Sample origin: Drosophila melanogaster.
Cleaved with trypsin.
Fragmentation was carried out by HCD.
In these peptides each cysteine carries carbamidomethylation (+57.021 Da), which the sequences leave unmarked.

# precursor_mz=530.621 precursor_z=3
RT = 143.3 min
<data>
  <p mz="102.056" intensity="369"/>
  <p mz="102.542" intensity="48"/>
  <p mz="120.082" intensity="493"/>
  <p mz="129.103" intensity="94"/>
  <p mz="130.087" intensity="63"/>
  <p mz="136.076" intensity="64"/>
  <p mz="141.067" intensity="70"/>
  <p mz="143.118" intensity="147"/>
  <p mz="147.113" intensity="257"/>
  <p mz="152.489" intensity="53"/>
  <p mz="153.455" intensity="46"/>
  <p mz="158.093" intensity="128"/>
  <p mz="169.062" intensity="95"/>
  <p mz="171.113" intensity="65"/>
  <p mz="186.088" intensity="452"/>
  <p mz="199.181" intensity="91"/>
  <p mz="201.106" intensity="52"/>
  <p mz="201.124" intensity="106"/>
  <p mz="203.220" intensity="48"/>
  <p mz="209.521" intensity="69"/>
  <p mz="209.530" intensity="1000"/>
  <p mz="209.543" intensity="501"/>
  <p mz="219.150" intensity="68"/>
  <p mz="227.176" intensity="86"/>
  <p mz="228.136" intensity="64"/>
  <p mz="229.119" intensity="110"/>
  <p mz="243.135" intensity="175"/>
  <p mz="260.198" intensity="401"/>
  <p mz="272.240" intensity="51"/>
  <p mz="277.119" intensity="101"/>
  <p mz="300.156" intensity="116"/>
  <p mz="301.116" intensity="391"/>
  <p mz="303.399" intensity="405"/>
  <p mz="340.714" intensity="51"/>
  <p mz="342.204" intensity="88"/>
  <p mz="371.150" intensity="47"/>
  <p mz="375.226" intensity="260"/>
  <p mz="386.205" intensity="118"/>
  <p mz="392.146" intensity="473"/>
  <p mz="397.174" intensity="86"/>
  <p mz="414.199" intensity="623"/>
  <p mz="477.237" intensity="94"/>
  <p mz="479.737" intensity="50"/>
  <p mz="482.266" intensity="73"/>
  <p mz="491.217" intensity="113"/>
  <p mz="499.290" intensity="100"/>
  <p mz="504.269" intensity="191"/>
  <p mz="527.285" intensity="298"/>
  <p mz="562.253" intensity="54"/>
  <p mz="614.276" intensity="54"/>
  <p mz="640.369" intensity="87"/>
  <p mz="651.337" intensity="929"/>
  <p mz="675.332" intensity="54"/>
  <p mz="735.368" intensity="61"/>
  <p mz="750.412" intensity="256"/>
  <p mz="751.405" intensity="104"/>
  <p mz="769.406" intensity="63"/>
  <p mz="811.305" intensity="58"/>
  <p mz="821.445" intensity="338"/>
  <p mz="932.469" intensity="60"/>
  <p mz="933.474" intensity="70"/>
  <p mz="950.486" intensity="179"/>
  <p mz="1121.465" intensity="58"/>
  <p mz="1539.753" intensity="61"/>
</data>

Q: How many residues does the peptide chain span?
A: It contains 14 residues.

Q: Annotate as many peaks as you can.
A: 147.11: y1, 260.20: y2, 375.23: y3, 504.27: y4, 651.34: y5, 750.41: y6, 821.45: y7, 950.49: y8, 186.09: b2, 301.12: b3, 414.20: b4, 527.29: b5, 640.37: b6, 769.41: b7, 129.10: y1-H2O, 130.09: y1-NH3, 932.47: y8-H2O, 169.06: b2-NH3, 397.17: b4-NH3, 751.41: b7-H2O, 158.09: a2, 386.21: a4, 499.29: a5, 143.12: int. AV-CO, 171.11: int. AV, 199.18: int. II-CO, 201.12: int. DI-CO, 227.18: int. II, 229.12: int. DI, 243.14: int. IE, 277.12: int. FE, 300.16: int. ADI, 342.20: int. DII, 392.15: int. FED, 491.22: int. VFED, 102.06: E immonium, 120.08: F immonium, 933.47: y8-H2O iso1

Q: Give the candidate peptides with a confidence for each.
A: NADIIIEAVFEDIK
Confidence: 0.99
Runners-up: nothing close

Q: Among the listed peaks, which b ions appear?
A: b2, b3, b4, b5, b6 and b7.